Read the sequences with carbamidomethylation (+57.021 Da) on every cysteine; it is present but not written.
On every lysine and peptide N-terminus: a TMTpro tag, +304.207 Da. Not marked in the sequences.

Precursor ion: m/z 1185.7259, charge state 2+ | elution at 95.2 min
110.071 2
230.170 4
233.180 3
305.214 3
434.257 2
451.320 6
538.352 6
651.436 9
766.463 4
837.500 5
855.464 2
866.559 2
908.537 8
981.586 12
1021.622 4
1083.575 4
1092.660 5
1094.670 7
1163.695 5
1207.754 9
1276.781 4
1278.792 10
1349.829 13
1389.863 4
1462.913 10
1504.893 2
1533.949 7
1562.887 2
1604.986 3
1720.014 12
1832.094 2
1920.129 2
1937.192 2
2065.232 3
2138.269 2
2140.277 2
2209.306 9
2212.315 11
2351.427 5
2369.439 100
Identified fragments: tag ion 305.21, b1 434.26, y1 451.32, y2 538.35, y3 651.44, y4 766.46, y5 837.50, b2 866.56, y6 908.54, b3 981.59, y7 1021.62, y8 1092.66, b4 1094.67, y9 1163.70, b5 1207.75, y10 1276.78, b6 1278.79, b7 1349.83, y11 1389.86, b8 1462.91, y12 1504.89, b9 1533.95, b10 1604.99, b11 1720.01, b13 1920.13, y13 1937.19
Plausible peptides:
1. EKDILAAIAADLSK (0.99)
Modifications: only the fixed ones; Molecular formula: C88[13C]21H187N19[15N]6O31; Theoretical neutral mass: 2369.4351 Da; Bond coverage: 13 of 13; Precursor neutral mass: 2369.437 Da; Order not fixed by the main ion series: none

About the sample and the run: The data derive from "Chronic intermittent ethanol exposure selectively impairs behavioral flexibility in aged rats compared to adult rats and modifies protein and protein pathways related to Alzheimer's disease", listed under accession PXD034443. The sample material stems from Rattus norvegicus. Recorded for this sample: material: hippocampus; time: aged (70 weeks old at start); tmt mix: ethanol gavage and water gavage rats; fraction: 11. Peptides were generated by digestion with trypsin. Tandem mass spectra were obtained on Q Exactive HF.